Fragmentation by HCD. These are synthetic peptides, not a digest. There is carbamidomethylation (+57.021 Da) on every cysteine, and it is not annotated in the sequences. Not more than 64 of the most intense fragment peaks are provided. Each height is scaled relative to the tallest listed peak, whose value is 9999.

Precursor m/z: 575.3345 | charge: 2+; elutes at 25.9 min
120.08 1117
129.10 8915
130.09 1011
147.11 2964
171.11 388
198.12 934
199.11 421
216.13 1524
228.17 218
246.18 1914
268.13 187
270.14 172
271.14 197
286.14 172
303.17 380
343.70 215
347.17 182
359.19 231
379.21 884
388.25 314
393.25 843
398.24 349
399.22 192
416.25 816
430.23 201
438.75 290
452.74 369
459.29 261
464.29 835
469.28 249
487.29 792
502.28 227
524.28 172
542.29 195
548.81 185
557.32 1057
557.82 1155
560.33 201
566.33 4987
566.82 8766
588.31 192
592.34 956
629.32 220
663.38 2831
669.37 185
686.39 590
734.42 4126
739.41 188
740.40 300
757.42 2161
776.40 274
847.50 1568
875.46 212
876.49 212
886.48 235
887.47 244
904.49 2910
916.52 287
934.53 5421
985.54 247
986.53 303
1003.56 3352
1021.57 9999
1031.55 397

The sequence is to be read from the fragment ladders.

Precursor m/z 575.3345 at 2+ works out to 1148.654 Da neutral mass.

y ladder, starting at 19.018 for water plus a proton, read from the C-terminus:
y1 147.11: +128.09 = K
y2 246.18: +99.07 = V
y3 393.25: +147.07 = F
y4 464.29: +71.04 = A
y5 592.34: +128.05 = Q
y6 663.38: +71.04 = A
y7 734.42: +71.04 = A
y8 847.50: +113.08 = L/I
y9 934.53: +87.03 = S
y10 1021.57: +87.04 = S
Whole peptide (MH+) minus the last y ion: 128.09 = K

Beginning at a proton (1.007), read the b ions from the N-terminus:
b2 216.13: +215.12 = a gap that fits K + S (order open)
b3 303.17: +87.04 = S
b4 416.25: +113.08 = L/I
b5 487.29: +71.04 = A
b7 686.39: +199.10 = a gap that fits A + Q (order open)
b8 757.42: +71.03 = A
b9 904.49: +147.07 = F
b10 1003.56: +99.07 = V
From the last b ion up to MH+ less water: 128.09 = K

KSSLAAQAFVK matches; calculated mass 1148.655 Da. The masses do not tell L from I, so that choice is not read from the ladders.

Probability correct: 99%
Peak labels:
120.08: Imm-F
129.10: y1-H2O+
130.09: y1-NH3+
147.11: y1+
198.12: b2-H2O+
199.11: b2-NH3+
216.13: b2+
228.17: y2-H2O+
246.18: y2+
271.14: internal AAQ
286.14: b3-NH3+
303.17: b3+
343.70: b7++
347.17: internal QAF
359.19: internal SSLA
379.21: b8++
388.25: a4+
393.25: y3+
398.24: b4-H2O+
399.22: b4-NH3+
416.25: b4+
452.74: b9++
459.29: a5+
464.29: y4+
469.28: b5-H2O+
487.29: b5+
502.28: b10++
566.33: p-H2O++
566.82: p-NH3++
592.34: y5+
663.38: y6+
686.39: b7+
734.42: y7+
739.41: b8-H2O+
740.40: b8-NH3+
757.42: b8+
847.50: y8+
876.49: a9+
886.48: b9-H2O+
904.49: b9+
916.52: y9-H2O+
934.53: y9+
985.54: b10-H2O+
986.53: b10-NH3+
1003.56: b10+
1021.57: y10+